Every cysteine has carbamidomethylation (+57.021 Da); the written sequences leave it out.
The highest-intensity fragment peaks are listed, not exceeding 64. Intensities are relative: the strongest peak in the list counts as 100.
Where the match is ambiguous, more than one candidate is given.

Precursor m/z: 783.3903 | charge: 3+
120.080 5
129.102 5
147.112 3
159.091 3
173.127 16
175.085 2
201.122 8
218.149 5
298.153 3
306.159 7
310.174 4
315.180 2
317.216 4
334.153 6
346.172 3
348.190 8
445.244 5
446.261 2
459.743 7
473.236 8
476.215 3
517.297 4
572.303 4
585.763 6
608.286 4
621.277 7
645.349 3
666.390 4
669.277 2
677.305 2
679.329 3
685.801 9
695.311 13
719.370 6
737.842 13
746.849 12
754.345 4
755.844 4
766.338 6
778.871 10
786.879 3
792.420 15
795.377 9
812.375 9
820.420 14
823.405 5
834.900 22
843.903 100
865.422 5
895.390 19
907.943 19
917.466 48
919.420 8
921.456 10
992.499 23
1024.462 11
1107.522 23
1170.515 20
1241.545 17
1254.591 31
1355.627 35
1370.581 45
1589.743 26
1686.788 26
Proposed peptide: SIFWKPPHTFDAEFQAEVAK
Conf.: 99%
Mods: none | Calculated mass: 2347.1637 Da | Mass error: -6.2 ppm | Intensity explained: 61% | Cleavages seen: 18 of 19
Ion assignments: 120.08 (immonium F); 129.10 (y1-H2O); 147.11 (y1); 159.09 (immonium W); 173.13 (a2); 201.12 (b2); 218.15 (y2); 306.16 (int. FW-CO); 315.18 (int. WK); 317.22 (y3); 334.15 (int. FW); 348.19 (b3); 446.26 (y4); 517.30 (y5); 645.35 (y6); 695.31 (int. PPHTFD); 737.84 (y13-H2O^2); 746.85 (y13^2); 778.87 (b13^2); 792.42 (y7); 795.38 (y14^2); 834.90 (y15-H2O^2); 843.90 (y15^2); 907.94 (y16^2); 921.46 (y8); 992.50 (y9); 1107.52 (y10); 1254.59 (y11); 1355.63 (y12); 1589.74 (y14); 1686.79 (y15)

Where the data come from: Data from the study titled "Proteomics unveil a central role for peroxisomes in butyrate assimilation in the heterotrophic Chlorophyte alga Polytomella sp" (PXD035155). Sample source (organism): Polytomella sp. SAG 198.80. Conditions of this sample: strain: SAG 198.80; material: cells; medium: HAP medium with acetate (1 gC/L); time: exponential growth phase. Proteins were subjected to digestion with trypsin. The data come from Q Exactive HF.